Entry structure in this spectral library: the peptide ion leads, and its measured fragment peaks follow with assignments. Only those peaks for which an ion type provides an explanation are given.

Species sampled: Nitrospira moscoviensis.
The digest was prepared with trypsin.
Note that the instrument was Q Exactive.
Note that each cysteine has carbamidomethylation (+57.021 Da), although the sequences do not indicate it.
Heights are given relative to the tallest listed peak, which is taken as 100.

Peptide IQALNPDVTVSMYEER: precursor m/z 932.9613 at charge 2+
1325.594  100 (y11)
313.186  94 (b3)
242.149  83 (b2)
175.118  54 (y1)
1439.651  47 (y12)
1113.522  41 (y9)
814.340  30 (y6)
136.075  29 (immonium Y)
200.103  28 (int. QA)
1014.454  27 (y8)
1623.771  21 (y14)
304.160  20 (y2)
1552.717  17 (y13)
225.122  16 (b2-NH3)
299.170  13 (int. ALN)
523.287  13 (b5-NH3)
Probability: 90%